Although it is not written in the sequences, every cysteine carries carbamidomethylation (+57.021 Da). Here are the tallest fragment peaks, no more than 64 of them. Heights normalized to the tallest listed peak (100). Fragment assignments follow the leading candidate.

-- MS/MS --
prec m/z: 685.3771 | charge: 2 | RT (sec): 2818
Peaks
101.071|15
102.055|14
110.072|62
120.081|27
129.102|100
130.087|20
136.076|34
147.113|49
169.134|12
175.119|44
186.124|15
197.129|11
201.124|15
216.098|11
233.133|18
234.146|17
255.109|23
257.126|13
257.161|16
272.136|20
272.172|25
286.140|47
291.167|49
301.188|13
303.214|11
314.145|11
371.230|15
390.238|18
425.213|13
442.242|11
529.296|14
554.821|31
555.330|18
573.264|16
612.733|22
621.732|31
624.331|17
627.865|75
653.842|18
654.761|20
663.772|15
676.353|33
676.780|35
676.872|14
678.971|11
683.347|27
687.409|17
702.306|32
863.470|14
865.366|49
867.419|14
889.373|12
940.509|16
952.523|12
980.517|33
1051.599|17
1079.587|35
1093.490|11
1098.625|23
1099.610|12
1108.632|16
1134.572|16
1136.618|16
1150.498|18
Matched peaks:
| m/z | ion |
|---|---|
| 147.113 | y1 +K |
| 234.146 | y2 +S |
| 291.167 | y3 +G |
| 390.238 | y4 +V |
| 687.409 | y7 +PSL |
| 1098.625 | y11 |
| 627.865 | y12 2+ +R |
| 272.136 | b2 +DR |
| 683.347 | b6 |
| 867.419 | b8 +PS |
| 980.517 | b9 +L |
| 1079.587 | b10 +V |
| 1136.618 | b11 +G |
| 129.102 | y1-H2O |
| 130.087 | y1-NH3 |
| 255.109 | b2-NH3 |
| 425.213 | b8-H2O 2+ |
| 952.523 | a9 |
| 1051.599 | a10 |
| 676.872 | prec-NH3 2+ |
| 101.071 | Imm-Q |
Interpretation: DRPVSQPSLVGSK (confidence 0.99)
Molecular formula: C58H100N18O20 | Calculated monoisotopic mass: 1368.7361 Da | Mass error: +2.6 ppm | Matched intensity: 40% | Backbone bonds with an ion: 8 of 12 | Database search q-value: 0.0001 | Protein's organism: Homo sapiens | Neutral mass: 1368.740 Da

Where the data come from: This sample is of Homo sapiens origin. Sample details: material: cells; extract: anti-Flag immunoprecipitation. enzyme=trypsin. Spectra from Q Exactive HF, fragmentation method HCD.